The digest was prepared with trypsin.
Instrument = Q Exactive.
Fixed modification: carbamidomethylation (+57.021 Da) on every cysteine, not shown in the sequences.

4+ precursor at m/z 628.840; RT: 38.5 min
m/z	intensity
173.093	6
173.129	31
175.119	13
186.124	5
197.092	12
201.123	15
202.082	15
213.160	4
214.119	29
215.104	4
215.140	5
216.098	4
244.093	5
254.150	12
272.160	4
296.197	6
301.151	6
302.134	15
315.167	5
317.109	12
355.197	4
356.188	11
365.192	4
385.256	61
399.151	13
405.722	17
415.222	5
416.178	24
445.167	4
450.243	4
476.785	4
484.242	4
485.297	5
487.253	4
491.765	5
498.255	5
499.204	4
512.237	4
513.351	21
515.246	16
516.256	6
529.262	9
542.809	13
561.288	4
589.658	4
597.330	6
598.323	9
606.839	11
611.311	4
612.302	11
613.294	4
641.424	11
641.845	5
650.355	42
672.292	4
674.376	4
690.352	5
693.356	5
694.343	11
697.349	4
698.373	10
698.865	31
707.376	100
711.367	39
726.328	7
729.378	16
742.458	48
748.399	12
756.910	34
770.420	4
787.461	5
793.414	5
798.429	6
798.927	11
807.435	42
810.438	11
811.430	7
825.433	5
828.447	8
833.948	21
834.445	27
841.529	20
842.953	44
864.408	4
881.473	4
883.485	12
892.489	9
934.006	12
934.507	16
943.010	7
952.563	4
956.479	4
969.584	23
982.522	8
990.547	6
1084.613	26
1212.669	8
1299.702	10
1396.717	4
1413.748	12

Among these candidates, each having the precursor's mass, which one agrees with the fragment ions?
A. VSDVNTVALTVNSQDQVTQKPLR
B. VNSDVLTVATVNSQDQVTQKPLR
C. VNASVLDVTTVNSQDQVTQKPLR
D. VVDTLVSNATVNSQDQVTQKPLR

The peptide is VNSDVLTVATVNSQDQVTQKPLR (B).

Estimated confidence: 99%
Peak assignments:
173.093,int. AT
173.129,int. TV-CO
175.119,y1
186.124,a2
197.092,b2-NH3
201.123,int. TV
202.082,int. NS
213.160,int. VL
214.119,b2
215.104,int. DV
215.140,int. LT
216.098,int. SQ
244.093,int. QD
254.150,int. TVA-H2O
272.160,int. TVA
301.151,b3
302.134,int. SDV
315.167,int. TVN
317.109,int. NSD
385.256,y3
399.151,b4-NH3
415.222,int. SDVL
416.178,b4
445.167,int. NSQD
476.785,y8-NH3^2
485.297,y8^2
487.253,a5
513.351,y4
515.246,b5
516.256,b5 M+1
542.809,y9^2
598.323,y10-NH3^2
606.839,y10^2
641.845,y11-NH3^2
650.355,y11^2
698.373,y12-H2O^2
698.865,y12-NH3^2
707.376,y12^2
711.367,b7-H2O
729.378,b7
742.458,y6
748.399,y13-NH3^2
756.910,y13^2
798.429,y14-H2O^2
798.927,y14-NH3^2
807.435,y14^2
810.438,b8-H2O
811.430,b8-H2O M+1
828.447,b8
833.948,y15-H2O^2
834.445,y15-NH3^2
841.529,y7
842.953,y15^2
881.473,b9-H2O
883.485,y16-H2O^2
892.489,y16^2
934.006,y17-H2O^2
934.507,y17-NH3^2
943.010,y17^2
952.563,y8-NH3
969.584,y8
982.522,b10-H2O
990.547,y18-H2O^2
1084.613,y9
1212.669,y10
1299.702,y11
1396.717,y12-NH3
1413.748,y12